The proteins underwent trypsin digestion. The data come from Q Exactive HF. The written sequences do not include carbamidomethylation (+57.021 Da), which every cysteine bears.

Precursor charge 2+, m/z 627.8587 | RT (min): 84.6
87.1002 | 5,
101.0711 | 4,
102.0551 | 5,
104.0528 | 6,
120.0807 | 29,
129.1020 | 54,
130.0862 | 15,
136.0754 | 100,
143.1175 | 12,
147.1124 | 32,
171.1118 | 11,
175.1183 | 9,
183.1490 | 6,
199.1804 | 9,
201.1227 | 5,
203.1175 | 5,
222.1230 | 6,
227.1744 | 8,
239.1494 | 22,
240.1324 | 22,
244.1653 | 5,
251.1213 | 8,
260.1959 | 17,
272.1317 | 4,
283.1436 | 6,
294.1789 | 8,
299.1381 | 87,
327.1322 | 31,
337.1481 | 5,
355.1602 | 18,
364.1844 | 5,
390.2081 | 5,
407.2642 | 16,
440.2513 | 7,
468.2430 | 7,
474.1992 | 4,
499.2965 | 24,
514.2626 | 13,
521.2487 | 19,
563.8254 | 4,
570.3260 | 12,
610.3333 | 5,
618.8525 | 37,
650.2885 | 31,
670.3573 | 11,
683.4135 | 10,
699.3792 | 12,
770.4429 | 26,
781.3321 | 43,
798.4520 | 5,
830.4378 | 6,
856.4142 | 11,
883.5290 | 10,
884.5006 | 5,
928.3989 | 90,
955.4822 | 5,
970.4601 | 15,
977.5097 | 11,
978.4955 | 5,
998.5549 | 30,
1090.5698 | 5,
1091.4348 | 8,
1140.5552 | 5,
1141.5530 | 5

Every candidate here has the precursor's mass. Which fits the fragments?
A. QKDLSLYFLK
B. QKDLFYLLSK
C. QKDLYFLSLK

Selected: A, QKDLSLYFLK.

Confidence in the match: 0.99
Peak identities:
- a1, 101.0711
- immonium F, 120.0807
- y1-18, 129.1020
- y1-17, 130.0862
- immonium Y, 136.0754
- y1, 147.1124
- internal-LS, 201.1227
- b2-18, 239.1494
- b2-17, 240.1324
- y2, 260.1959
- b3-17, 355.1602
- internal-SLY, 364.1844
- y3, 407.2642
- b4-17, 468.2430
- y9(2+), 563.8254
- y4, 570.3260
- parent-18(2+), 618.8525
- y5, 683.4135
- y6, 770.4429
- b7-18, 830.4378
- y7, 883.5290
- b8-18, 977.5097
- b8-17, 978.4955
- y8, 998.5549
Another precursor seems to contribute: YYFMEMNTR (2+), giving y1 175.1183, b2 327.1322, y3 390.2081, b3 474.1992, y4 521.2487, y5 650.2885, y6 781.3321, y7 928.3989